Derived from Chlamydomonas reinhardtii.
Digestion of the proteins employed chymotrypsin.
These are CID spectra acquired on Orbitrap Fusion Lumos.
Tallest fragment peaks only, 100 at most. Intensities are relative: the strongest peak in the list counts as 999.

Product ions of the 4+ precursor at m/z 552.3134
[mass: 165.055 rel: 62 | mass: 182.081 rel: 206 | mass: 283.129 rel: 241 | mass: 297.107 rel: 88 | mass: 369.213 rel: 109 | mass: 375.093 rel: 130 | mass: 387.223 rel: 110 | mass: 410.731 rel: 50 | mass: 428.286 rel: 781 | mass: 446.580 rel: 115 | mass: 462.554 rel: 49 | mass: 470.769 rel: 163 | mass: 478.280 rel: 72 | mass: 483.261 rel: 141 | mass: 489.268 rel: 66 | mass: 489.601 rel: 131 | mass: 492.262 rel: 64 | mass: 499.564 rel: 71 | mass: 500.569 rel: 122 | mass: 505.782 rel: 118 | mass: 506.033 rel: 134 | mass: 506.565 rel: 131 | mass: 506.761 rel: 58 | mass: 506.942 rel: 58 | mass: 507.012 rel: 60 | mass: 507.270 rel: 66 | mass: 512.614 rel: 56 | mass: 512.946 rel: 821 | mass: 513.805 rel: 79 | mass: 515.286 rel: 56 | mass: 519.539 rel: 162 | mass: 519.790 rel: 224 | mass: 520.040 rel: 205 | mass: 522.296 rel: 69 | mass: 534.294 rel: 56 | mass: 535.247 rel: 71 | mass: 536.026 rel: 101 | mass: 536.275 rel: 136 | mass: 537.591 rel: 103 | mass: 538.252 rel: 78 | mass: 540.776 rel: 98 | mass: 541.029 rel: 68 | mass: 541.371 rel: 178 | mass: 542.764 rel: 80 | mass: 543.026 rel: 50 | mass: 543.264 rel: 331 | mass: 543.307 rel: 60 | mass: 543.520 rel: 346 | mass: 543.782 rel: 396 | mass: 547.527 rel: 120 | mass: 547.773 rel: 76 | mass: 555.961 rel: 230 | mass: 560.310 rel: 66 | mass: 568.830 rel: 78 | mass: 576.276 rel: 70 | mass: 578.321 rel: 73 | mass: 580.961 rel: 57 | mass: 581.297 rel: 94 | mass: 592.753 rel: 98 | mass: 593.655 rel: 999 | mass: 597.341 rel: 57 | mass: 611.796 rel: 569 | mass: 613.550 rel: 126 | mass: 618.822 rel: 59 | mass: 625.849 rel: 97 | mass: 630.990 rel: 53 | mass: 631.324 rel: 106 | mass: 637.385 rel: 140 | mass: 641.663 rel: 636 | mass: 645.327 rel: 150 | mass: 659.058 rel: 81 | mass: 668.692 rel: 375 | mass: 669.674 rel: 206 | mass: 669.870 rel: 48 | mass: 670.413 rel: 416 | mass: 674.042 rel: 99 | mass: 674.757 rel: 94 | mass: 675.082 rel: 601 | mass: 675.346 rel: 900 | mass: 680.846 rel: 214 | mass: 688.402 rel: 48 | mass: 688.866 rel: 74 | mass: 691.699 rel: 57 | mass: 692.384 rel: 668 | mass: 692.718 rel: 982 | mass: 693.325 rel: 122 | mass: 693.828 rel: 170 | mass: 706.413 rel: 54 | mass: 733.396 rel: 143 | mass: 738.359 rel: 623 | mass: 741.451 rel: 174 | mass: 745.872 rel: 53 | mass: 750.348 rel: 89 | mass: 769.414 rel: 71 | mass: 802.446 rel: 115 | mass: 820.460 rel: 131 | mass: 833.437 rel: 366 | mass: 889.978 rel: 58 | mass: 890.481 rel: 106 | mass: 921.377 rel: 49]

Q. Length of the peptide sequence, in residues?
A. Its length is 22 residues.

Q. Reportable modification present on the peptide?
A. No modification to report.

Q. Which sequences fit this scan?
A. RRSGLAEAVPVGGSQAELPKAL
Assignment confidence: 99%

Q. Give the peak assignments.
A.
y4	428.286
y5	541.371
y6	670.413
y7	741.451
b9^2+	470.769
b11^2+	568.830
b12^2+	597.341
b13^2+	625.849
b14^3+	446.580
b15^2+	733.396
b15^3+	489.268
b16^3+	512.946
b17^2+	833.437
b17^3+	555.961
b18^2+	889.978
b18^3+	593.655
b21^3+	692.384
b21^3+ M+1	692.718
b18^2+ M+1	890.481

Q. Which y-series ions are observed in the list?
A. y4, y5, y6 and y7.

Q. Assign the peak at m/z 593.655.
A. m/z 593.655, ion b18^3+, the first 18 residues (RRSGLAEAVPVGGSQAEL), charge 3+.

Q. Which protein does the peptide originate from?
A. Uncharacterized protein (CHLRE_09g396800v5, A0A2K3DD56), residues 350 to 371.

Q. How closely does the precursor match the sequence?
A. theoretical_mz=552.3130; error=+0.7 ppm.